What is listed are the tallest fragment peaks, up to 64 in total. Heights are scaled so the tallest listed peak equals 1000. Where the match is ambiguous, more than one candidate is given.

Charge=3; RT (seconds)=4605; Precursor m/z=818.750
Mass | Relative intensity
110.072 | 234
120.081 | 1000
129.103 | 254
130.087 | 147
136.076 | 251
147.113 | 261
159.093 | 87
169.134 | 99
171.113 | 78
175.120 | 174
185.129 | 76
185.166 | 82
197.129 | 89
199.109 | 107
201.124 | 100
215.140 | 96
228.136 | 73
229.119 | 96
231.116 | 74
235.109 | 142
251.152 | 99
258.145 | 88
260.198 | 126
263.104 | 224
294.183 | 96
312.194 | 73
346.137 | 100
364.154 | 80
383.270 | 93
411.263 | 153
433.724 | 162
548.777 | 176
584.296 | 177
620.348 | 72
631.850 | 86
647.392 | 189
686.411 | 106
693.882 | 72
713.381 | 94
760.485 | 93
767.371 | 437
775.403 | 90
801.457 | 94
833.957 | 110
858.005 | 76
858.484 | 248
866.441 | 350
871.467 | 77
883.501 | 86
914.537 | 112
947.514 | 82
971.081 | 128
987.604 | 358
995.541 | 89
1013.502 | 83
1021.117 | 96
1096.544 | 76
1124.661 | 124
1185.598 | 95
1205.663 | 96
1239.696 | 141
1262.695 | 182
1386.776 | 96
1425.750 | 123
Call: FDTEVELAYFDHGGILPYVIR
Reliability: firm, 99%
Also possible: nothing close
Chemical formula: C116H168N26O33
Intensity explained: 40%
Backbone bonds with an ion: 10 of 20
Precursor neutral mass: 2453.228 Da
Order not fixed by the main ion series: F1-D2, E4-A8, G13-I15, P17-I20
Annotation: 175.12 is y1, 647.39 is y5, 760.49 is y6, 987.60 is y9, 1124.66 is y10, 1239.70 is y11, 620.35 is y11++, 1386.78 is y12, 693.88 is y12++, 775.40 is y13++, 263.10 is b2, 364.15 is b3, 858.48 is y15-H2O++, 346.14 is b3-H2O, 235.11 is a2, 228.14 is internal GGI, 110.07 is imm H, 120.08 is imm F, 136.08 is imm Y

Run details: Proteolysis was carried out with trypsin. Ions fragmented via HCD.